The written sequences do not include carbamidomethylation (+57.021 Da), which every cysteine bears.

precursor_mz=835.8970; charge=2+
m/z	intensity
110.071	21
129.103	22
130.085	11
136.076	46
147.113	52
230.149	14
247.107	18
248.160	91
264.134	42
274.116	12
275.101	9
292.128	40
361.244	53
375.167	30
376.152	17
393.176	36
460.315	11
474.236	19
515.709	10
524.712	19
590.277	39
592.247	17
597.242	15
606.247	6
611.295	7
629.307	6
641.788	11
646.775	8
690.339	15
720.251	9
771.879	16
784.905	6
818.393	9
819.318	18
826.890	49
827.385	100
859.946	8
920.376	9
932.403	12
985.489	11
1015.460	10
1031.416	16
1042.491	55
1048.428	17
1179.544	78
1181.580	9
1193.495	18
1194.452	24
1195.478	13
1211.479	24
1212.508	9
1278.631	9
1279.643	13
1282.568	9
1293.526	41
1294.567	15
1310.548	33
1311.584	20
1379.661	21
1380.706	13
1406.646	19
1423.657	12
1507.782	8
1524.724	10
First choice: QYTVHGDCSYVLTK
Assignment confidence: very high, 99%
Not ruled out: none found
Molecular formula: C73H111N19O24S | Monoisotopic mass: 1669.7770 Da | Measured neutral mass: 1669.779 Da
Peak assignments: 110.071 (Imm-H); 129.103 (y1-H2O+); 130.085 (y1-NH3+); 136.076 (Imm-Y); 147.113 (y1+); 230.149 (y2-H2O+); 248.160 (y2+); 264.134 (a2+); 274.116 (b2-H2O+); 275.101 (b2-NH3+); 292.128 (b2+); 361.244 (y3+); 375.167 (b3-H2O+); 376.152 (b3-NH3+); 393.176 (b3+); 460.315 (y4+); 474.236 (b4-H2O+); 515.709 (b9-H2O++); 524.712 (b9++); 590.277 (y10++); 597.242 (b10-H2O++); 606.247 (b10++); 611.295 (b5-H2O+); 629.307 (b5+); 646.775 (b11-H2O++); 690.339 (y12++); 771.879 (y13++); 826.890 (parent-H2O++); 827.385 (parent-NH3++); 1042.491 (y9+); 1048.428 (b9+); 1179.544 (y10+); 1194.452 (b10-NH3+); 1211.479 (b10+); 1278.631 (y11+); 1279.643 (y11+ M+1); 1293.526 (b11-NH3+); 1310.548 (b11+); 1379.661 (y12+); 1423.657 (b12+); 1524.724 (y13-H2O+)

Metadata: The sample is from Homo sapiens. The protease used was trypsin. Which fragmentation method? HCD.